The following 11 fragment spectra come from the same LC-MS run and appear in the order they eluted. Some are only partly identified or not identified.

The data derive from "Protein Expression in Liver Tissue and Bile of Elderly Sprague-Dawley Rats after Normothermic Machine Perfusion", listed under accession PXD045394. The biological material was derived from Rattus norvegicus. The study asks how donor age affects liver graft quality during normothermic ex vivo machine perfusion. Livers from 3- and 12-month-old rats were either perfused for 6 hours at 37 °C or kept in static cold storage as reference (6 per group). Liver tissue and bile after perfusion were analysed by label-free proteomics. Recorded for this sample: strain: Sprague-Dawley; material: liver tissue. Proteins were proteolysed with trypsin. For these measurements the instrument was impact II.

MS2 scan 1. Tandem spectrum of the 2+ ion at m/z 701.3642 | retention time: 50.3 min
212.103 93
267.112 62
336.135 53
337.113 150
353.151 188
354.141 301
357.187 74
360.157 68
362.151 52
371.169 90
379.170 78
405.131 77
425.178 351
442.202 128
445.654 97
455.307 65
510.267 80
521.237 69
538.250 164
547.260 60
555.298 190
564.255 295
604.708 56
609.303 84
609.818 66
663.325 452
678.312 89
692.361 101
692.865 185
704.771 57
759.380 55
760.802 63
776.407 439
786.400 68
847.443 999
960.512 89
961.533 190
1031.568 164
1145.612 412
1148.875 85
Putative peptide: QQNALAIVNSGMR
Match confidence: confident
Chemical formula: C57H100N20O19S; Precursor mass error: -4.0 ppm; Cleavages seen: 7 of 12; From protein: Aldehyde oxidase 1 (Aox1, Q9Z0U5); Protein's organism: Rattus norvegicus
Assignments: 847.443 = y8 | 663.325 = y6 | 776.407 = y7 | 1145.612 = y11 | 425.178 = b4-NH3 | 354.141 = b3-NH3 | 564.255 = y5 | 353.151 = b3-H2O | 1031.568 = y10 | 442.202 = b4 | 692.361 = prec-H2O^2+ | 371.169 = b3 | 609.303 = b6-NH3 | 759.380 = y7-NH3

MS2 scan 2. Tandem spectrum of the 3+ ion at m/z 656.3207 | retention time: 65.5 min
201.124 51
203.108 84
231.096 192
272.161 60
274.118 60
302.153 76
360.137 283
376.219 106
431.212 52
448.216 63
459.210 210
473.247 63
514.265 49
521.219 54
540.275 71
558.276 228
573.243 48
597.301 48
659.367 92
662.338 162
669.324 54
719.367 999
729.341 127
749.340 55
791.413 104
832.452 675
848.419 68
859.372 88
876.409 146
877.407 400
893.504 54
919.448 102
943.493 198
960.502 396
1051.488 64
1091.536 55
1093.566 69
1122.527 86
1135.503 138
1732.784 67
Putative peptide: TEEVVGNFMQIGSQATQK
Match confidence: confident
Chemical formula: C83H135N23O30S; Precursor mass error: -3.2 ppm; Cleavages seen: 11 of 17; From protein: Kynurenine formamidase (Afmid, M0RC77); Protein's organism: Rattus norvegicus
Assignments: 719.367 = y7 | 832.452 = y8 | 960.502 = y9 | 360.137 = b3 | 558.276 = b5 | 459.210 = b4 | 943.493 = y9-NH3 | 231.096 = b2 | 662.338 = y6 | 876.409 = b8 | 1135.503 = b10 | 729.341 = b7 | 376.219 = y3 | 859.372 = b8-NH3 | 848.419 = a8 | 1091.536 = y10 | 521.219 = internal NFMQ | 431.212 = a4

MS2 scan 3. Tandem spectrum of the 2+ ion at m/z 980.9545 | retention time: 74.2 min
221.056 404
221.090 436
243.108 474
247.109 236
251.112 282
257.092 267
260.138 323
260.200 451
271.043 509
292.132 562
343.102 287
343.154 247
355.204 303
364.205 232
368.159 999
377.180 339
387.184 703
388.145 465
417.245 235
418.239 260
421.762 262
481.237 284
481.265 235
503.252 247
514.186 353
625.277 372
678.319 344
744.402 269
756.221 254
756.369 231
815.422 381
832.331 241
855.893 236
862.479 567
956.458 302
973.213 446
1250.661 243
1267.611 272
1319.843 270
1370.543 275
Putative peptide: YGAVWTGDNTAEWSYLK
Match confidence: fairly confident
Chemical formula: C91H125N21O28; Precursor mass error: -3.0 ppm; Cleavages seen: 4 of 16
Assignments: 292.132 = b3 | 260.200 = y2 | 221.090 = b2 | 678.319 = b6

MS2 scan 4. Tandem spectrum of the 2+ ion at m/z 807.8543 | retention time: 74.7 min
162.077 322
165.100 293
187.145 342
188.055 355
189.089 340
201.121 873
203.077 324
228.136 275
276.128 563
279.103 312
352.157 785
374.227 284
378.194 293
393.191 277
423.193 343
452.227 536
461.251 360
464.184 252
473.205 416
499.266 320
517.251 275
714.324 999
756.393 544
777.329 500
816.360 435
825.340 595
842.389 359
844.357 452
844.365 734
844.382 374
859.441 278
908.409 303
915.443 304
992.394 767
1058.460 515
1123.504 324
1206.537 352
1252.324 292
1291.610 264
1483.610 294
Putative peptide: DTFQSGAHVDFYDI
Match confidence: fairly confident
Chemical formula: C73H99N17O25; Precursor mass error: -3.6 ppm; Cleavages seen: 5 of 13
Assignments: 1058.460 = b10 | 844.357 = b8 | 816.360 = a8 | 189.089 = a2 | 1123.504 = y10 | 908.409 = y7 | 1483.610 = b13

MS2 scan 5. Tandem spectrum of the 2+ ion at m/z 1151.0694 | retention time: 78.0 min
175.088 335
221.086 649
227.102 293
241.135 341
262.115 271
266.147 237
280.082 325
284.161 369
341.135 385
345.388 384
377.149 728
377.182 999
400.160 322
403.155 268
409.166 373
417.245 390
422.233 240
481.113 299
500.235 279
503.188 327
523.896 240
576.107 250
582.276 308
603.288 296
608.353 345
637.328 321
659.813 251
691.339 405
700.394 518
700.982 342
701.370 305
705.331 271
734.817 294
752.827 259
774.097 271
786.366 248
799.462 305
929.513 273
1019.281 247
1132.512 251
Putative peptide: YVNFQFTSGSLEEVPSVGVNK
Match confidence: fairly confident
Chemical formula: C104H157N25O34; Precursor mass error: -3.6 ppm; Cleavages seen: 5 of 20; From protein: Biliverdin reductase A (Blvra, P46844); Protein's organism: Rattus norvegicus
Assignments: 377.182 = b3 | 700.394 = y7 | 417.245 = y4 | 701.370 = y14^2+ | 799.462 = y8

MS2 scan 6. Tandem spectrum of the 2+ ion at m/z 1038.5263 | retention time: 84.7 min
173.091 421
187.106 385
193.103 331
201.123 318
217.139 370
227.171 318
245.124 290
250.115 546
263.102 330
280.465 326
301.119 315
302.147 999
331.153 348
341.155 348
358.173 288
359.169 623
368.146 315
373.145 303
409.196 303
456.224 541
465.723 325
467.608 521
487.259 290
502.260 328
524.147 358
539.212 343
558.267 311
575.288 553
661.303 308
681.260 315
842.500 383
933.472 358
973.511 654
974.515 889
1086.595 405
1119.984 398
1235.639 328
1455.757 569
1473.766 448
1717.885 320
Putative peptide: FPNPFGLASATPATSTPMIR
Match confidence: fairly confident
Chemical formula: C94H146N24O27S; Precursor mass error: -6.2 ppm; Cleavages seen: 5 of 19
Assignments: 302.147 = internal PFG | 973.511 = y9 | 359.169 = b3 | 1455.757 = y15-H2O | 456.224 = b4 | 1473.766 = y15 | 341.155 = b3-H2O | 1717.885 = y17 | 245.124 = b2

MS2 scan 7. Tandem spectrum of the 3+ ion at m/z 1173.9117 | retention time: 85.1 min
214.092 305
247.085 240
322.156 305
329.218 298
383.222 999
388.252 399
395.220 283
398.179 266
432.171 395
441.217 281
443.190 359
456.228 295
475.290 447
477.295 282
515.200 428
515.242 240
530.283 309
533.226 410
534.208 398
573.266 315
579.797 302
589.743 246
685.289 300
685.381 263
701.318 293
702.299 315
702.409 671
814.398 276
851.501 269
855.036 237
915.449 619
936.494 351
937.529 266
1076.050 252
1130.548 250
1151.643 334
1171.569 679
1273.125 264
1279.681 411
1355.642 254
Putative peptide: DSTQTPAITPQSQPAATNSSASVETLSFNLSGALK
Match confidence: fairly confident
Chemical formula: C149H243N41O57; Precursor mass error: -6.9 ppm; Cleavages seen: 10 of 34; From protein: Carnitine O-palmitoyltransferase 2, mitochondrial (Cpt2, P18886); Protein's organism: Rattus norvegicus
Assignments: 702.409 = y7 | 915.449 = b9 | 475.290 = y5 | 515.200 = b5-H2O | 1279.681 = y12 | 533.226 = b5 | 388.252 = y4 | 432.171 = b4 | 701.318 = b7 | 814.398 = b8 | 685.381 = y7-NH3 | 1355.642 = b13

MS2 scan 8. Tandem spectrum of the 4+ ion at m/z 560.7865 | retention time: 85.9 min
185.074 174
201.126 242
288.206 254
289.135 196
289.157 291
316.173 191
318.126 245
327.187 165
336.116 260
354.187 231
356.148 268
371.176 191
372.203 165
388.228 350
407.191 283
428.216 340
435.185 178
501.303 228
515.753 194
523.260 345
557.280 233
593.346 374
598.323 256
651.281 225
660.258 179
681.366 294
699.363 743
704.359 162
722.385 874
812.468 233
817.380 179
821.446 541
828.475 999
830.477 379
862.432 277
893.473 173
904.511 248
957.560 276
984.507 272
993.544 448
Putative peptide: YGDVFSLQMGWKPMVIVNR
Match confidence: fairly confident
Chemical formula: C103H158N26O26S2; Precursor mass error: -5.0 ppm; Cleavages seen: 6 of 18
Assignments: 828.475 = y7 | 821.446 = y14-NH3^2+ | 388.228 = y3 | 289.157 = y2 | 407.191 = a4 | 336.116 = b3 | 501.303 = y4 | 651.281 = b6-H2O | 435.185 = b4 | 372.203 = internal GWK

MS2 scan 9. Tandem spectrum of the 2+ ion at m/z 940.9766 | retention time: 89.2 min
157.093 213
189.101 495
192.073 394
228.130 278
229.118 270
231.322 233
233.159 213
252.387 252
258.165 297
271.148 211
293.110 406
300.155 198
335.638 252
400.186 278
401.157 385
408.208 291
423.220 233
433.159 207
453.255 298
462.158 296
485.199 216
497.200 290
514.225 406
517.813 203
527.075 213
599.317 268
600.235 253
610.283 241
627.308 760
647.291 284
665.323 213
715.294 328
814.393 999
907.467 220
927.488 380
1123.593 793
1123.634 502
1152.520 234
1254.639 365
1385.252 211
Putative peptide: LNDGNLMPVLGFGTFASK
Match confidence: fairly confident
Chemical formula: C85H133N21O25S; Precursor mass error: -6.1 ppm; Cleavages seen: 7 of 17
Assignments: 814.393 = y8 | 627.308 = b6 | 1123.634 = y11 | 514.225 = b5 | 927.488 = y9 | 1254.639 = y12 | 497.200 = b5-NH3 | 400.186 = b4 | 228.130 = b2 | 610.283 = b6-NH3

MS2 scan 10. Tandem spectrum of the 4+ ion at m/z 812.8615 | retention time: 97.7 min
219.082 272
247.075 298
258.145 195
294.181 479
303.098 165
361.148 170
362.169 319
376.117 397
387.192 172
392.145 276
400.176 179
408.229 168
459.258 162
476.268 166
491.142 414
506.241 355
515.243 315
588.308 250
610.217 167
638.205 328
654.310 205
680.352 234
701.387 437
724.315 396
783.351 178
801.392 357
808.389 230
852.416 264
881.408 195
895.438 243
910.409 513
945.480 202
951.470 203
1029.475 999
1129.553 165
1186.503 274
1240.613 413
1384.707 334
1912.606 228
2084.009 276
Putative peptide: DMEDFVQSSGEHGVVVFSLGSMVSSMTEEK
Match confidence: tentative
Assignments: 910.409 = y8 | 491.142 = b4 | 376.117 = b3 | 724.315 = y6 | 506.241 = y4 | 638.205 = b5 | 362.169 = internal DFV | 247.075 = b2 | 392.145 = internal EDF | 219.082 = a2 | 258.145 = y2-H2O | 387.192 = y3-H2O | 610.217 = a5

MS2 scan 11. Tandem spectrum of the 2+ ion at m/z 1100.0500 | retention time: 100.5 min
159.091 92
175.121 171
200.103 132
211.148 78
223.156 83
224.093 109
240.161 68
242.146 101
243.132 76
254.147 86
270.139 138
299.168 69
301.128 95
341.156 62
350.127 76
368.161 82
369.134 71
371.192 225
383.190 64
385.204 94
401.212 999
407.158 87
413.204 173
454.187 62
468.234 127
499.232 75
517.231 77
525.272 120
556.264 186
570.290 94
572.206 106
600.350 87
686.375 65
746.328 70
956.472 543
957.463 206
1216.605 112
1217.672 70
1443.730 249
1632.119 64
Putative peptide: AQAEGLWNLFLPLETDPER
Match confidence: fairly confident
Chemical formula: C100H151N25O31; Precursor mass error: -7.0 ppm; Cleavages seen: 8 of 18; From protein: Acyl-CoA dehydrogenase family, member 10 (Acad10, A0ABZ3NNP8); Protein's organism: Rattus norvegicus
Assignments: 401.212 = y3 | 956.472 = y8 | 1443.730 = y12 | 371.192 = internal AEGL | 556.264 = internal PLETD | 175.121 = y1 | 200.103 = b2 | 1216.605 = y10 | 301.128 = internal WN | 570.290 = b6 | 159.091 = imm(W) | 243.132 = internal LE | 746.328 = y6